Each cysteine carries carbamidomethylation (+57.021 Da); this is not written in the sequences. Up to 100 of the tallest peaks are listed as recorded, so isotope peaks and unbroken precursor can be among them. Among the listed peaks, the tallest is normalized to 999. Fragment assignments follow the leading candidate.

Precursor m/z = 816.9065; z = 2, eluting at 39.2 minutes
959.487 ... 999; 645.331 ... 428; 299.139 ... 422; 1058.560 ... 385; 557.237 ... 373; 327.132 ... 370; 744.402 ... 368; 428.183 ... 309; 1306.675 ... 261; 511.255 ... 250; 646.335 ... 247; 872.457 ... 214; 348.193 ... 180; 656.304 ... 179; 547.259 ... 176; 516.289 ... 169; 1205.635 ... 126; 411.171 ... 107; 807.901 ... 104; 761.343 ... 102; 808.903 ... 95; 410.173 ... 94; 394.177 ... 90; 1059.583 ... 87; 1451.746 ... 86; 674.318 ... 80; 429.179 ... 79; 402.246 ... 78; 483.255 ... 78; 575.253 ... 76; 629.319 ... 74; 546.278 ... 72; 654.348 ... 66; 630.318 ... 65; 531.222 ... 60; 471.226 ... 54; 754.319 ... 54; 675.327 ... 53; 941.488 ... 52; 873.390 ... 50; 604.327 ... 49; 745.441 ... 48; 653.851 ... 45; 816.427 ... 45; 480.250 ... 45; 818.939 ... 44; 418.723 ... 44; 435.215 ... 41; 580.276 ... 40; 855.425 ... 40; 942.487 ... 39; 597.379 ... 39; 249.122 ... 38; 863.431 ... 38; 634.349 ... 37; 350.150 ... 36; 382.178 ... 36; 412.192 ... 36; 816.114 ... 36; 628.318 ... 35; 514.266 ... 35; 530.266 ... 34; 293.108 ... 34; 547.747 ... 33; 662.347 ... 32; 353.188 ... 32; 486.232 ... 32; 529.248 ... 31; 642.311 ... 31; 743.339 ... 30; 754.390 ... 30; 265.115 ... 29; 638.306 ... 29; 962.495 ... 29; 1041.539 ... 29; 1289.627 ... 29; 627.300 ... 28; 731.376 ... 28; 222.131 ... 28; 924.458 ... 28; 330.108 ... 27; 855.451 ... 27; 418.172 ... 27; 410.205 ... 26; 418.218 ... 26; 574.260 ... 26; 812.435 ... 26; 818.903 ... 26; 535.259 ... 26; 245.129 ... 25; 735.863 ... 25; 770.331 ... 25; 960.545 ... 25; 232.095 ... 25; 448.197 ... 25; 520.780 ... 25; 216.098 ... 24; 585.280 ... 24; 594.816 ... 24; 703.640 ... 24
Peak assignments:
ion	m/z
y4	402.25
y5	516.29
y6	645.33
y7	744.40
y8	872.46
y9	959.49
y9 2+	480.25
y10	1058.56
y11	1205.64
y12	1306.68
y12 2+	653.85
b2	327.13
b3	428.18
b4	575.25
b5	674.32
b6	761.34
y8-NH3	855.43
y9-H2O	941.49
y10-NH3	1041.54
y10-H2O 2+	520.78
y13-H2O	1451.75
b3-H2O	410.17
b4-H2O	557.24
b5-H2O	656.30
b6-H2O	743.34
a2	299.14
a4	547.26
precursor-H2O 2+	807.90
int. SQ	216.10
int. TF	249.12
int. TFV	348.19
int. YTFV	511.26
y6 iso1	646.34
y12 2+ iso1	654.35
b5 iso1	675.33
y9-H2O iso1	942.49
Plausible peptides: {"YYTFVSQVENGLGR": "99%"}
Molecular formula: C74H109N19O23; Calculated mass: 1631.7944 Da; Share of listed intensity explained: 72%; Backbone bonds with an ion: 9 of 13; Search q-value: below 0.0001; Source protein: HipB-family transcriptional regulator (CCNA_02157, A0A0H3C9Z6); Taxon: Caulobacter vibrioides; Observed mass: 1631.798 Da; Order taken from the database: G11-R14

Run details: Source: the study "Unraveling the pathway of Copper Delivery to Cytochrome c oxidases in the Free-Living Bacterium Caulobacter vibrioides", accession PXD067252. Sample origin: Caulobacter vibrioides NA1000. Sample conditions: strain: NA1000; material: whole cells. Digestion of the proteins employed trypsin. Spectra were acquired on timsTOF Pro.